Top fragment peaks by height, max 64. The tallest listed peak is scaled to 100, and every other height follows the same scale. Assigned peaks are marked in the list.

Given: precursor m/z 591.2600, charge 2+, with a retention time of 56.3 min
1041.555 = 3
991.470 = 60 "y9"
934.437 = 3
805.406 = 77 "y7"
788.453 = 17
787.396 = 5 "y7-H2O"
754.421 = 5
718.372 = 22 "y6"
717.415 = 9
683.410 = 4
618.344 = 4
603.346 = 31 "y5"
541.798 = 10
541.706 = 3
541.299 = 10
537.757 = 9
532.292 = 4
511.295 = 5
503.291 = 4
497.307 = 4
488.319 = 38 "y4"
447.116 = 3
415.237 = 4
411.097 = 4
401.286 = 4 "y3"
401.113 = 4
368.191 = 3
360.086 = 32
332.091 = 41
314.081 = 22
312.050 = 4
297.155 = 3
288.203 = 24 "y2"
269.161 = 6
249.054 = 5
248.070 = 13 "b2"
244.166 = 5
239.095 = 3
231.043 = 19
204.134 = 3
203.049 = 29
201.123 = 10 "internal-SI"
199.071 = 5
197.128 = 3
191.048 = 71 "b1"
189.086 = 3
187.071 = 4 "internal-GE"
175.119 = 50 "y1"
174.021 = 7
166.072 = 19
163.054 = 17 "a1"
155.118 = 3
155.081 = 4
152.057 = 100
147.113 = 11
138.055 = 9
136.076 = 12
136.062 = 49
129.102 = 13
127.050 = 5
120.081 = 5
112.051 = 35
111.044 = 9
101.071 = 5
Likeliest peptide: (carb)-M(ox)GESDDSILR (prob. 99%)
Modified residues: carbamylation on the N-terminus and oxidation on M1; Chemical formula: C45H76N14O21S; Calculated mass: 1180.5030 Da; Precursor error: +2.1 ppm; Share of listed intensity explained: 42%; Organism: Homo sapiens; Order taken from the database: none

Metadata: Sample: Homo sapiens. Recorded for this sample: method: Q Exactive. Protease: trypsin. MS/MS fragmentation: HCD.